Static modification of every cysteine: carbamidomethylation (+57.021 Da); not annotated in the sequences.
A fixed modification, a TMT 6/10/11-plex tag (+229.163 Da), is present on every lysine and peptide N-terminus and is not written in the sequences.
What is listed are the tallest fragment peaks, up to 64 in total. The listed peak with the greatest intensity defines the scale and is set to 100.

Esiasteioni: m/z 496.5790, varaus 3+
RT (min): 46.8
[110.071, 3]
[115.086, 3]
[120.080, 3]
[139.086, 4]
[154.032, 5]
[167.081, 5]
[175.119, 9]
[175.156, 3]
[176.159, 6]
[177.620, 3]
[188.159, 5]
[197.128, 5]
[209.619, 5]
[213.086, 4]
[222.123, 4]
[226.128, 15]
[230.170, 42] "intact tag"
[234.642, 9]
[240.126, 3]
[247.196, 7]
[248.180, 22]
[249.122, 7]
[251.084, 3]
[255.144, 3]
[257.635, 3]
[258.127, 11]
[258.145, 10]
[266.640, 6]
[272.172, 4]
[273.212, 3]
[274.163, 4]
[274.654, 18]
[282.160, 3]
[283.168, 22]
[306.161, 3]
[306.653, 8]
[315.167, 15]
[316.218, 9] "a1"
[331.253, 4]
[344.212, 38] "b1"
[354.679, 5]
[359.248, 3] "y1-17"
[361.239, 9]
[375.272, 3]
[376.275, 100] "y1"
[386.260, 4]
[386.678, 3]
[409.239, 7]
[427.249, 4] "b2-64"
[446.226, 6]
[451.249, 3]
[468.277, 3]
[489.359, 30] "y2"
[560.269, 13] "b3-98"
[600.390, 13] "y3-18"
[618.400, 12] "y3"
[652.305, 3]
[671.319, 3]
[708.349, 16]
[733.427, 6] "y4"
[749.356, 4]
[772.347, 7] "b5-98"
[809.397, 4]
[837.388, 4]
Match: NM[Oxidation]S[Phospho]PDEIK
Estimated confidence: 99%
Not ruled out: none
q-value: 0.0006
Protein match: SAP30-binding protein (SAP30BP, Q9UHR5)
Taxon: Homo sapiens
Order not fixed by the main ion series: M2-P4

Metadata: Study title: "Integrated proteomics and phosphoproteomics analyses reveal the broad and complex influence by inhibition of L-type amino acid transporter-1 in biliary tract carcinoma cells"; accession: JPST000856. The specimen is from Homo sapiens. Peptides were generated by digestion with trypsin. Spectra from Q Exactive.